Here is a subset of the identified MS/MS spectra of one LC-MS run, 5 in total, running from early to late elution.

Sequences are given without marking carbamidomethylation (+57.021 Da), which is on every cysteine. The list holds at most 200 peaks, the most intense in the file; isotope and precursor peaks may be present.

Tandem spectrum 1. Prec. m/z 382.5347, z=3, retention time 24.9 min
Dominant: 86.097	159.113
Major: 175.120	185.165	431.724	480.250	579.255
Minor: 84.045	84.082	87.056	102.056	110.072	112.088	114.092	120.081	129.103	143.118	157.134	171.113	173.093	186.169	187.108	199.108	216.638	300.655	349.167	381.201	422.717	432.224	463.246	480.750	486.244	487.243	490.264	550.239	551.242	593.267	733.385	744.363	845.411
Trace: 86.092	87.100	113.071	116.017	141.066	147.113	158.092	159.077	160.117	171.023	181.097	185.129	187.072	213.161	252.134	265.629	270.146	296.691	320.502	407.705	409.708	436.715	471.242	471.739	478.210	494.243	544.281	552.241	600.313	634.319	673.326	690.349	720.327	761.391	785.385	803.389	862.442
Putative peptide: SVPTAEETRR [0.99]
Modifications: none
Matched peaks: 84.045 -> imm(E-H2O), 102.056 -> imm(E), 112.088 -> imm(R-NH3), 158.092 -> y1-NH3, 159.113 -> a2, 160.117 -> a2 iso1, 171.113 -> internal-PT-CO, 173.093 -> internal-TA, 175.120 -> y1, 181.097 -> internal-PT-H2O, 187.108 -> b2, 199.108 -> internal-PT, 216.638 -> y3²⁺, 252.134 -> internal-PTA-H2O, 270.146 -> internal-PTA, 320.502 -> y8³⁺, 422.717 -> y7-H2O²⁺, 431.724 -> y7²⁺, 432.224 -> y7²⁺ iso1, 471.242 -> y8-H2O²⁺, 471.739 -> y8-H2O²⁺ iso1, 480.250 -> y8²⁺, 480.750 -> y8²⁺ iso1, 486.244 -> b9²⁺, 544.281 -> y4-NH3, 673.326 -> y5-NH3, 690.349 -> y5, 744.363 -> y6-NH3, 761.391 -> y6, 845.411 -> y7-NH3, 862.442 -> y7

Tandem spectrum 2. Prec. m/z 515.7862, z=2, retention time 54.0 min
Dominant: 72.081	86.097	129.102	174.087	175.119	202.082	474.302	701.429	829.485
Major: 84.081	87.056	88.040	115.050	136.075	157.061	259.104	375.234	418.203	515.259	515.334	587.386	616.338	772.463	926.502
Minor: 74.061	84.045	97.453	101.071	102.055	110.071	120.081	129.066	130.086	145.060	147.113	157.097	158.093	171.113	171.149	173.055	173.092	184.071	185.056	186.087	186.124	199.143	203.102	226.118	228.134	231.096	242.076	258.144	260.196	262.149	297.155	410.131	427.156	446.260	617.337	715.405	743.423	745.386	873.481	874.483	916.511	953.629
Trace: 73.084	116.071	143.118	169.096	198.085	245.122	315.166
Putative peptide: NSGANIVLSR [0.99]
Modifications: none
Matched peaks: 72.081 -> imm(V), 73.084 -> imm(V) iso1, 86.097 -> imm(L/I), 87.056 -> a1, 101.071 -> internal-GA-CO, 129.066 -> internal-GA, 145.060 -> internal-SG, 158.093 -> y1-NH3, 174.087 -> a2, 175.119 -> y1, 184.071 -> b2-H2O, 185.056 -> b2-NH3, 186.087 -> internal-AN, 202.082 -> b2, 228.134 -> internal-NI, 242.076 -> b3-NH3, 245.122 -> y2-NH3, 259.104 -> b3, 262.149 -> y2, 375.234 -> y3, 427.156 -> b5-NH3, 474.302 -> y4, 587.386 -> y5, 701.429 -> y6, 772.463 -> y7, 829.485 -> y8, 916.511 -> y9

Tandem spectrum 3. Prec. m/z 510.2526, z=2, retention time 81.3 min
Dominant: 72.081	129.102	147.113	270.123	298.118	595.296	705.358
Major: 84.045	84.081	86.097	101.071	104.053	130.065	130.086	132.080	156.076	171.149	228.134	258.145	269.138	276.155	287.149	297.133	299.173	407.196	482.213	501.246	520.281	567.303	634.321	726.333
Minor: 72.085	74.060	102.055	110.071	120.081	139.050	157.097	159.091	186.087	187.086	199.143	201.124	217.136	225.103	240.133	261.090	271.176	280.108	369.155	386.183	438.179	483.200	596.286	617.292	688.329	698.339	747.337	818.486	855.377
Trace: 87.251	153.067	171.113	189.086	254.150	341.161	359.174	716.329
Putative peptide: QWANLMEK [0.99]
Modifications: none
Matched peaks: 84.045 -> imm(E-H2O), 84.081 -> imm(K-NH3), 86.097 -> imm(L/I), 101.071 -> a1, 102.055 -> imm(E), 104.053 -> imm(M), 129.102 -> y1-H2O, 130.086 -> y1-NH3, 147.113 -> y1, 159.091 -> imm(W), 186.087 -> internal-AN, 228.134 -> internal-NL, 258.145 -> y2-H2O, 261.090 -> internal-ME, 276.155 -> y2, 287.149 -> a2, 297.133 -> b2-H2O, 298.118 -> b2-NH3, 299.173 -> internal-ANL, 359.174 -> internal-NLM, 369.155 -> b3-NH3, 386.183 -> b3, 407.196 -> y3, 482.213 -> b4-H2O, 483.200 -> b4-NH3, 501.246 -> prec-H2O²⁺, 520.281 -> y4, 595.296 -> b5-H2O, 596.286 -> b5-NH3, 617.292 -> y5-NH3, 634.321 -> y5, 688.329 -> y6-NH3, 705.358 -> y6, 726.333 -> b6-H2O, 855.377 -> b7-H2O

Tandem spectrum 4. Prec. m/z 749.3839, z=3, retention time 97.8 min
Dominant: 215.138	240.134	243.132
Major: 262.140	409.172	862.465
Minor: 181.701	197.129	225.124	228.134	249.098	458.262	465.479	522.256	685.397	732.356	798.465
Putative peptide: ELIEKYEVDQHIQVLM[Oxidation]DK [0.90]
Modifications: oxidation on M16
Matched peaks: 215.138 -> a2, 225.124 -> b2-H2O, 228.134 -> internal-QV, 243.132 -> b2, 262.140 -> y2, 409.172 -> y3, 458.262 -> y4-CH4SO, 522.256 -> y4, 732.356 -> y6-NH3, 798.465 -> y7-CH4SO, 862.465 -> y7

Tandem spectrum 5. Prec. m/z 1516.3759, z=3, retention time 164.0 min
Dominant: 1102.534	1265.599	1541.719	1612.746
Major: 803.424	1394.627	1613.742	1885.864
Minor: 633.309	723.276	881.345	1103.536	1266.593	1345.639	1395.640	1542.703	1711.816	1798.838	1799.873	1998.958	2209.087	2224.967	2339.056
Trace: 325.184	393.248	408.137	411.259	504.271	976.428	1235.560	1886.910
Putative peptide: IYEDSDSALQLQDFYHEVANPLLSSVAFEYPSDAVEEVTR [0.90]
Modifications: none
Matched peaks: 325.184 -> internal-NPL, 408.137 -> internal-YED, 411.259 -> internal-PLLS, 504.271 -> y4, 633.309 -> y5, 723.276 -> b6, 803.424 -> y7, 881.345 -> b8, 976.428 -> b9-H2O, 1102.534 -> y10, 1103.536 -> y10 iso1, 1235.560 -> b11, 1265.599 -> y11, 1266.593 -> y11 iso1, 1345.639 -> b12-H2O, 1394.627 -> y12, 1395.640 -> y12 iso1, 1541.719 -> y13, 1612.746 -> y14, 1613.742 -> y14 iso1, 1711.816 -> y15, 1798.838 -> y16, 1885.864 -> y17, 1998.958 -> y18, 2209.087 -> y20, 2224.967 -> b19, 2339.056 -> b20

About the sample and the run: Proteins were proteolysed with trypsin. Spectra from Q Exactive Plus.